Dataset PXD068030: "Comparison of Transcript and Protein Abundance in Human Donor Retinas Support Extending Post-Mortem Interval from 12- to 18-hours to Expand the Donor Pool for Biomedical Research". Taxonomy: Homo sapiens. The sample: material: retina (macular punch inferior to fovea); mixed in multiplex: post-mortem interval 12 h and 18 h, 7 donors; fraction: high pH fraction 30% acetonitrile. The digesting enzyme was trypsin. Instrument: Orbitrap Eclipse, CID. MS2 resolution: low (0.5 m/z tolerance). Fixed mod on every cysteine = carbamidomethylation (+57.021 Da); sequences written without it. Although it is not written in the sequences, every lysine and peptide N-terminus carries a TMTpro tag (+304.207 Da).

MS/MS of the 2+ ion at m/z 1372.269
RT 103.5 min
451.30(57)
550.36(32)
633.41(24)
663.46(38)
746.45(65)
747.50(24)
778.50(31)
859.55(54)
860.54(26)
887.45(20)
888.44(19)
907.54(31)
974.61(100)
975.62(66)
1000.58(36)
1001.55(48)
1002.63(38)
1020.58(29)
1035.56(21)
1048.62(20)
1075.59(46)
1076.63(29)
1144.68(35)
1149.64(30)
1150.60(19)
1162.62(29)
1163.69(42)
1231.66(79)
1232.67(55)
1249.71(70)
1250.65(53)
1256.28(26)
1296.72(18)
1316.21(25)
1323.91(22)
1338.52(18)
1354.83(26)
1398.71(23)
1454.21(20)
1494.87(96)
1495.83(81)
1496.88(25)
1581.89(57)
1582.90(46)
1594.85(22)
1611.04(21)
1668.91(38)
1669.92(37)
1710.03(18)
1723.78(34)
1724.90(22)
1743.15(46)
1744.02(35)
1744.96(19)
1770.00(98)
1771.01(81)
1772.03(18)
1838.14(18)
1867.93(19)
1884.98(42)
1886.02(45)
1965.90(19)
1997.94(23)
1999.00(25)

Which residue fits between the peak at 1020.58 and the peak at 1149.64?
Observed 129.06, residue mass 129.04, matched to glutamate (E).

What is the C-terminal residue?
Lysine [K].

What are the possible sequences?
  ISQLLDTSSPTFELEDLVK (prob. 0.99)

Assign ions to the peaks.
y1 at 451.30, y2 at 550.36, y3 at 663.46, y4 at 778.50, y5 at 907.54, y6 at 1020.58, y7 at 1149.64, y8 at 1296.72, y10 at 1494.87, y11 at 1581.89, y12 at 1668.91, y13 at 1770.00, y14 at 1884.98, y15 at 1997.94, y18 2+ at 1163.69, b3 at 633.41, b4 at 746.45, b5 at 859.55, b6 at 974.61, b7 at 1075.59, b8 at 1162.62, b9 at 1249.71, b12 at 1594.85, b13 at 1723.78, b15 at 1965.90, y14-NH3 at 1867.93, b8-H2O at 1144.68, b9-H2O at 1231.66, b4 M+1 at 747.50, b5 M+1 at 860.54, b6 M+1 at 975.62, b7 M+1 at 1076.63, y7 M+1 at 1150.60, b9-H2O M+1 at 1232.67, b9 M+1 at 1250.65, y10 M+1 at 1495.83, y11 M+1 at 1582.90, y12 M+1 at 1669.92, b13 M+1 at 1724.90, y13 M+1 at 1771.01, y14 M+1 at 1886.02, y15 M+1 at 1999.00

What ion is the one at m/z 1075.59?
Peak m/z 1075.59 -> b7: the first 7 residues (ISQLLDT), charge 1+.

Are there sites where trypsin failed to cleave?
Zero.